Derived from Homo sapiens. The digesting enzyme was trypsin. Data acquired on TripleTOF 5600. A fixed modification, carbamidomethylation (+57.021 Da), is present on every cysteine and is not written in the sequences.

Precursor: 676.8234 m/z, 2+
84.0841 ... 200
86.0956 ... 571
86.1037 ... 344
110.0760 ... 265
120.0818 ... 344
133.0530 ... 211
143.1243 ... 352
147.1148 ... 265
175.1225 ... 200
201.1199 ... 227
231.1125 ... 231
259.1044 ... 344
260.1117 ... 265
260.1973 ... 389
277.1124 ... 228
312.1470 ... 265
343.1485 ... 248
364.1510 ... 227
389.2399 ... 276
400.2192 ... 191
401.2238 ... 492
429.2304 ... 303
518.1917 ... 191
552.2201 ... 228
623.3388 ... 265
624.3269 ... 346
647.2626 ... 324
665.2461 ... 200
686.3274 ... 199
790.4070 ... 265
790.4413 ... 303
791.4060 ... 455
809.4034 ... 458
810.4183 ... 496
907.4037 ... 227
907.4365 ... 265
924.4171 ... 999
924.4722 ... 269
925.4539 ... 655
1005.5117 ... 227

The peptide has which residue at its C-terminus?
K = lysine.

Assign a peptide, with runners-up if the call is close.
[Gln->pyro-Glu]-QFGIDGESFELK
Probability: 0.99

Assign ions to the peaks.
Imm-L/I 86.0956
Imm-F 120.0818
y1 147.1148
a2 231.1125
b2 259.1044
y2 260.1973
internal ESF 364.1510
y3 389.2399
y5 623.3388
y7 809.4034
y8-NH3 907.4037
y8 924.4171

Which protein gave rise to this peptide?
RNA 3'-terminal phosphate cyclase-like protein (RCL1, Q9Y2P8), residues 142 to 153.

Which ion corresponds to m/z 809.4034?
Assignment for m/z 809.4034: y7, i.e. the last 7 residues (GESFELK), charge 1+.

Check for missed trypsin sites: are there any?
Zero.